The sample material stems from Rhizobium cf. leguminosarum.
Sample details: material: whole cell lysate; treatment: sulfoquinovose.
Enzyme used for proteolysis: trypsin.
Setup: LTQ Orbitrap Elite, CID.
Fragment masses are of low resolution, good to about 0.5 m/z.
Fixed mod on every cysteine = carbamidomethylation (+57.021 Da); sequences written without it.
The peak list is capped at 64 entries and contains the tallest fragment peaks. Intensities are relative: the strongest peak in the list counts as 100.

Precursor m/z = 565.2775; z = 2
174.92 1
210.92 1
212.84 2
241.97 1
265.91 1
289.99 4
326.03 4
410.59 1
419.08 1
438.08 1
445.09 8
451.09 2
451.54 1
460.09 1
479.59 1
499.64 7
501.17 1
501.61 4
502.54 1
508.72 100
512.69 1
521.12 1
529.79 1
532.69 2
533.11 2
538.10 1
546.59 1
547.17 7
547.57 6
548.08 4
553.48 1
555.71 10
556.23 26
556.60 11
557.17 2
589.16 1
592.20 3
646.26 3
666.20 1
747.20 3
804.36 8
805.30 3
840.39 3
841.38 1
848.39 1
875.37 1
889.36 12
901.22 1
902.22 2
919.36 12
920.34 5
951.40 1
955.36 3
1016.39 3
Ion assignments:
y2: 289.99
y6: 646.26
y7: 747.20
y8: 804.36
y9: 919.36
y10: 1016.39
y10++: 508.72
b3: 326.03
b9: 840.39
b10: 955.36
y10-H2O++: 499.64
precursor-H2O++: 556.23
y8 isotope: 805.30
b9 isotope: 841.38
y9 isotope: 920.34
Sequences that fit:
1) IPN[Deamidated]GTGGLEDR [0.99]
PTMs: deamidation on N3
Molecular formula: C46H76N14O19
Precursor error: -0.6 ppm
Matched intensity: 63%
Residues whose order the peaks leave open: G6-E9